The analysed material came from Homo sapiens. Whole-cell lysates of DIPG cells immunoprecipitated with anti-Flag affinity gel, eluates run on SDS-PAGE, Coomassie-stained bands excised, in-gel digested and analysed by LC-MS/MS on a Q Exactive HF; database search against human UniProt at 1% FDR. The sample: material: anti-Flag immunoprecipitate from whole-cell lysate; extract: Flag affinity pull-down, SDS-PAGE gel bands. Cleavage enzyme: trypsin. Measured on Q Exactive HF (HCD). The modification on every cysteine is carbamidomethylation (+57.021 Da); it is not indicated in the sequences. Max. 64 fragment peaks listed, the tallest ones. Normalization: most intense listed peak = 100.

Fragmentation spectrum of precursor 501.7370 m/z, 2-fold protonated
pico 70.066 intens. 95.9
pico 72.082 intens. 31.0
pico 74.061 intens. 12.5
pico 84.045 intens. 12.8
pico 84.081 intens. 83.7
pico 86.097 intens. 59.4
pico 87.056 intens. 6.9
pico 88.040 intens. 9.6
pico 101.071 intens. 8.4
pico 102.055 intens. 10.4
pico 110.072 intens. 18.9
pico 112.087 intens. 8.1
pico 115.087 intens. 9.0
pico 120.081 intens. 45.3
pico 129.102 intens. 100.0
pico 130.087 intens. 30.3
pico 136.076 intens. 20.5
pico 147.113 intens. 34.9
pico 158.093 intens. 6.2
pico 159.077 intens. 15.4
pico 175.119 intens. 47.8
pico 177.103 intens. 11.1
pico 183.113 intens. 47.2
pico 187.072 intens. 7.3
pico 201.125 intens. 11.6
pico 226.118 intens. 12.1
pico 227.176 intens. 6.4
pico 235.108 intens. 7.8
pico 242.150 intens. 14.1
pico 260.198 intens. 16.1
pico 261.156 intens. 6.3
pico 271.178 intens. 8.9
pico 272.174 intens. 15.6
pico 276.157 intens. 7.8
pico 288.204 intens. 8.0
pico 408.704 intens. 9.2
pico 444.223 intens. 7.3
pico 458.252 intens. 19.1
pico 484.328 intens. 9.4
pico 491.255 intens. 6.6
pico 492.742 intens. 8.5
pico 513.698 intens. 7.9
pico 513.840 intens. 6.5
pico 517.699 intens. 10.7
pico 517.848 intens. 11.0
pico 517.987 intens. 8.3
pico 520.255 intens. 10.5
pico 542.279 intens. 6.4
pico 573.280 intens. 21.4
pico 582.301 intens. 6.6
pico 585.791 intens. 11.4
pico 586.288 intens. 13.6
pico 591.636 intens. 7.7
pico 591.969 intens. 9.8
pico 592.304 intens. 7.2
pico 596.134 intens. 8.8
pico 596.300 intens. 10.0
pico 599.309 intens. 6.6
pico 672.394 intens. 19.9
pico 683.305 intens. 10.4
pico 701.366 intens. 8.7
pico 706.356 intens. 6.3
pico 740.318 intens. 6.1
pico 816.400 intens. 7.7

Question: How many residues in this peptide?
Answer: Residues: 8.

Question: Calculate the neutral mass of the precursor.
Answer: A neutral mass of 1001.459 Da follows from (m/z − 1.00728) × 2.

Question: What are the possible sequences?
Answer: DADKDWPR
Confidence in the match: firm, 99%
Close rivals: none close

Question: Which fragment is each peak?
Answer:
70.066 → immonium P
84.081 → immonium K-NH3
175.119 → y1
573.280 → y4
458.252 → y3
272.174 → y2
159.077 → a2
88.040 → a1
408.704 → y6++
112.087 → immonium R-NH3
816.400 → y6
444.223 → y7++
187.072 → b2
158.093 → y1-NH3

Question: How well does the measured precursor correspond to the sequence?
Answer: The theoretical value, m/z 501.7356, yields a relative error of +2.8 ppm.

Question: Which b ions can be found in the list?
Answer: b2.

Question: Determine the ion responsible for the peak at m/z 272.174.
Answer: m/z 272.174 is due to y2, that is, the last 2 residues (PR), charge 1+.

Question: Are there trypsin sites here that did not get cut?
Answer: Cleavage was missed after K4, for a total of 1.